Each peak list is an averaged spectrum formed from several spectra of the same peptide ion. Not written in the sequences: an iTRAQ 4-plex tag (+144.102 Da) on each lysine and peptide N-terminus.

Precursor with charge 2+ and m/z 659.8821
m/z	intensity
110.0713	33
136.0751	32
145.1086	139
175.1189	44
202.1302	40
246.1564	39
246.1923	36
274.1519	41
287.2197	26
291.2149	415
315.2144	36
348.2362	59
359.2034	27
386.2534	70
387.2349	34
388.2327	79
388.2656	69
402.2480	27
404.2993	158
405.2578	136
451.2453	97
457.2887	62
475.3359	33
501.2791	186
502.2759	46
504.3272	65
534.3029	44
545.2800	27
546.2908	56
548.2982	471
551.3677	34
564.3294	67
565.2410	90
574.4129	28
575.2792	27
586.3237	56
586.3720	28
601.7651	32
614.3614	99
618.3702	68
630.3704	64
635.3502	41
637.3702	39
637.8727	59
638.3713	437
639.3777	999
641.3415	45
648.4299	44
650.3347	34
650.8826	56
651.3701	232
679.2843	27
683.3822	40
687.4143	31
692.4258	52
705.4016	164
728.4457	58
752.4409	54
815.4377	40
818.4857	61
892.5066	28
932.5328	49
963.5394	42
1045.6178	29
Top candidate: EINLSNVNK
Probability correct: 99%
Lower-ranked matches: none close
PTMs: only the fixed ones
Monoisotopic mass: 1317.7496 Da
Intensity explained: 35%
Identified fragments:
| m/z | ion |
|---|---|
| 145.1086 | intact tag |
| 246.1564 | a1 |
| 274.1519 | b1 |
| 291.2149 | y1 |
| 387.2349 | b2 |
| 388.2327 | y2-NH3 |
| 405.2578 | y2 |
| 501.2791 | b3 |
| 502.2759 | b3+i |
| 504.3272 | y3 |
| 586.3720 | a4 |
| 614.3614 | b4 |
| 618.3702 | y4 |
| 650.8826 | prec-H2O(2+) |
| 651.3701 | prec-NH3(2+) |
| 683.3822 | b5-H2O |
| 705.4016 | y5 |
| 815.4377 | b6 |
| 818.4857 | y6 |
| 932.5328 | y7 |
| 1045.6178 | y8 |

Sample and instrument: Taxon: Plasmodium falciparum. The technique used to fragment the peptides was HCD.